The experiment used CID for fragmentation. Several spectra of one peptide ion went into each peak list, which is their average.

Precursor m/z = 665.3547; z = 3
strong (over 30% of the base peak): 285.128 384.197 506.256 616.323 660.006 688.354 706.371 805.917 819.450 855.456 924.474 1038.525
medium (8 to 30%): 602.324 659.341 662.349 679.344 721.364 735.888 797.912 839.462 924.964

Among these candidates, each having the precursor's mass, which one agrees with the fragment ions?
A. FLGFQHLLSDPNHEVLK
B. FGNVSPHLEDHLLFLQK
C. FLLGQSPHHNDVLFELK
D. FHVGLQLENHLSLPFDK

D, sequence FHVGLQLENHLSLPFDK.

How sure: very high
Ion assignments: {"285.128": "b2+", "384.197": "b3+", "506.256": "y4+", "602.324": "y5-NH3+", "616.323": "y16+++", "659.341": "parent-H2O+++", "679.344": "b12-H2O++", "688.354": "b12++", "706.371": "y6+", "735.888": "b13-H2O++", "805.917": "y14++", "819.450": "y7+", "855.456": "y15++", "924.474": "b8+", "1038.525": "b9+"}